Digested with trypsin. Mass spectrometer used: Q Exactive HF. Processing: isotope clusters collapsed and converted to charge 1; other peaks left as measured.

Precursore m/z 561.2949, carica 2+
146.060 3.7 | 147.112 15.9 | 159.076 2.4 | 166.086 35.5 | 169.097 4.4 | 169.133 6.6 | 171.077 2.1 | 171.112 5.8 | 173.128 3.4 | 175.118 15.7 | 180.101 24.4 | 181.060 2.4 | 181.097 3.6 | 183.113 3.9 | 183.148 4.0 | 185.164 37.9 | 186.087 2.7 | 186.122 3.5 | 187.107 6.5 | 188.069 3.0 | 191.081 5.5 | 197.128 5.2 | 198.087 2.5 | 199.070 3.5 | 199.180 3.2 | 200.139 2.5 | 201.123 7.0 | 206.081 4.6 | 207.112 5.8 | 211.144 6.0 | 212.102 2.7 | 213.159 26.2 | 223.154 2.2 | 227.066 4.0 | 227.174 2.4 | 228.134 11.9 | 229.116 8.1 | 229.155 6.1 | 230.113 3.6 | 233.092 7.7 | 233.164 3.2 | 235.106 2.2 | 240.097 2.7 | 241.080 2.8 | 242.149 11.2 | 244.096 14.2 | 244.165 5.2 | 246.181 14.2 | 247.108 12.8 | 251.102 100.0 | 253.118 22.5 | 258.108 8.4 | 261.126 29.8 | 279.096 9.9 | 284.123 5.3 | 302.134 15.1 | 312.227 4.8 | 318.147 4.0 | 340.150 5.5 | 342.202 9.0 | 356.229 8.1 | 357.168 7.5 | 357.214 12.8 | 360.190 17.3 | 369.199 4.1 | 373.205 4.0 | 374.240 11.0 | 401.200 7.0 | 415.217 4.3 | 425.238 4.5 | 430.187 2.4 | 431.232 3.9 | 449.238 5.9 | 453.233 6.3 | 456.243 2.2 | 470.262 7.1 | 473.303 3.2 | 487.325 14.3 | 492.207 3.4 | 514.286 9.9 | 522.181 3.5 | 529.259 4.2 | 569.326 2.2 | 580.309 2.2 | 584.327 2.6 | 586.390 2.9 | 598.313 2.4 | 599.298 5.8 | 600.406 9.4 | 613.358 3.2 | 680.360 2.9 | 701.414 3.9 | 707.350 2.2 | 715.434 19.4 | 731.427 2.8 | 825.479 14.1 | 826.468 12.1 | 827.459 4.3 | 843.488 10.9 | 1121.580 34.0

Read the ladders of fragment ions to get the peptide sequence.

The neutral mass is 1120.575 Da for the 2+ precursor at m/z 561.2949.

y ladder, starting at 19.018 for water plus a proton, read from the C-terminus:
y1 147.112: +128.094 = K
y2 246.181: +99.069 = V
y3 374.240: +128.059 = Q
y4 487.325: +113.085 = L/I
y5 600.406: +113.081 = L/I
y6 715.434: +115.028 = D
y7 843.488: +128.054 = Q
Spacing between the final y ion and MH+: 278.09 = a gap that may be D + Y, or F + M, or M + M(+15.99) (this step gives no order)

Starting from a proton (1.007), the b series reads from the N-terminus:
b2 279.096: +278.089 = a gap that may be D + Y, or M + M(+15.99) (this step gives no order)
b4 522.181: +243.085 = a gap that may be D + Q, or E + N, or G + W (this step gives no order)

Putting the steps together: [gap 278.089]QDLLQVK. This is not a full sequence. Read L as L or I.

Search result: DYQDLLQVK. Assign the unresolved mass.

Gap 278.089 -> DY (278.090)
Peptide mass: 1120.576 Da (calculated).

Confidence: 99%
Explained peaks:
  251.102 a2
  1121.580 p
  715.434 y6
  147.112 y1
  487.325 y4
  246.181 y2
  825.479 y7-18
  357.214 y3-17
  826.468 y7-17
  374.240 y3
  843.488 y7
  279.096 b2
  600.406 y5
  342.202 int(DLL)
  356.229 y3-18
  470.262 int(QDLL)
  229.155 y2-17
  244.165 y4^2+
  522.181 b4